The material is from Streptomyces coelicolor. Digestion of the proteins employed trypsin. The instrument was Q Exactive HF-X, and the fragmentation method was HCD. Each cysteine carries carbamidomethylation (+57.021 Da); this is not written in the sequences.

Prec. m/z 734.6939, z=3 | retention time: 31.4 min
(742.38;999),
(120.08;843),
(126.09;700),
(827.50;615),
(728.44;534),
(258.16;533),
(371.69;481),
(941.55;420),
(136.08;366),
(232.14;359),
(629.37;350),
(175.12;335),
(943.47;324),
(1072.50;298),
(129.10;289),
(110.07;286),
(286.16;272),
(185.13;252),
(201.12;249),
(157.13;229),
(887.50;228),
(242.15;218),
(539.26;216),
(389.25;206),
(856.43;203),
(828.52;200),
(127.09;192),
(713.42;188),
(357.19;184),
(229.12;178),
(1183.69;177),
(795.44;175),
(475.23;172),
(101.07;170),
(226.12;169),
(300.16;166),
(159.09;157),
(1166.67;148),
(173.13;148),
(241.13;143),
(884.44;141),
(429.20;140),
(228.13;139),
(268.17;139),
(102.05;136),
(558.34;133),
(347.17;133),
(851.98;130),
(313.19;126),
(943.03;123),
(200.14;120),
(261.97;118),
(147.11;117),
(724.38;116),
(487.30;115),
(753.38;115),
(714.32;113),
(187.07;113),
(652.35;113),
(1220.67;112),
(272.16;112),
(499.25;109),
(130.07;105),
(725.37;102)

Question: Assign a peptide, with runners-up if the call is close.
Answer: LAEDVADLGFVESNPK(+42.01)QDGR 0.99

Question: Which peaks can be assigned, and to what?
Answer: 101.07 is immonium Q; 102.05 is immonium E; 120.08 is immonium F; 126.09 is immonium K(ac)-NH3; 157.13 is a2+; 175.12 is y1+; 185.13 is b2+; 232.14 is y2+; 300.16 is int. ADL; 347.17 is y3+; 371.69 is y6++; 429.20 is b4+; 475.23 is y4+; 714.32 is b7+; 724.38 is y6-H2O+; 742.38 is y6+; 856.43 is y7+; 884.44 is b9+; 1072.50 is y9+